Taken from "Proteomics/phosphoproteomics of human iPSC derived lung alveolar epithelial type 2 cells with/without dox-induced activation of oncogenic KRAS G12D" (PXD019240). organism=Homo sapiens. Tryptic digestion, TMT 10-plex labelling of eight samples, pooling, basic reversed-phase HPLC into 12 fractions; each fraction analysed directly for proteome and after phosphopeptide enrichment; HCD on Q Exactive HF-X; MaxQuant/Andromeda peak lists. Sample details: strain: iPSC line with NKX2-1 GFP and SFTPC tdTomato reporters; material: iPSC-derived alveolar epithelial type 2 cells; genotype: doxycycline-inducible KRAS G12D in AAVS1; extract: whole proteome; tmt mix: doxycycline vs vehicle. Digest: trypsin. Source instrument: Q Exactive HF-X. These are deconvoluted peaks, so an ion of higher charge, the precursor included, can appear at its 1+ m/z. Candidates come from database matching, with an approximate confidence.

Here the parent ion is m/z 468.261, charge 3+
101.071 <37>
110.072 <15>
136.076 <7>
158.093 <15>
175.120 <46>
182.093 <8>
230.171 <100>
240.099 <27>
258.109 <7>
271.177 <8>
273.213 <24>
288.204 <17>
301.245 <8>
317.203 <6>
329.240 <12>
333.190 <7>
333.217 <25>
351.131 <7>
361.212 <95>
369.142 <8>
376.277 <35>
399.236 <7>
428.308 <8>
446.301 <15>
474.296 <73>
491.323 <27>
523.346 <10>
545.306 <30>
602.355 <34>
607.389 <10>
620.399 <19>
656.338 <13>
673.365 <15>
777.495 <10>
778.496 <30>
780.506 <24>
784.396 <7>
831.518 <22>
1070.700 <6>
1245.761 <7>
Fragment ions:
175.120 y1
288.204 y2
545.306 y4
673.365 y5
361.212 b1
474.296 b2
602.355 b3
158.093 y1-NH3
271.177 y2-NH3
399.236 y3-NH3
656.338 y5-NH3
784.396 y6-NH3
333.217 a1
446.301 a2
240.099 internal QE-H2O
258.109 internal QE
101.071 immonium Q
230.171 cleaved tag
Proposed sequence: [+229.1629]-MLQQQEQLR (confidence 99%)
Share of listed intensity explained: 65%; Bond coverage: 7 of 8; Organism: Homo sapiens; Neutral mass: 1401.761 Da; Residues whose order the peaks leave open: E6-Q7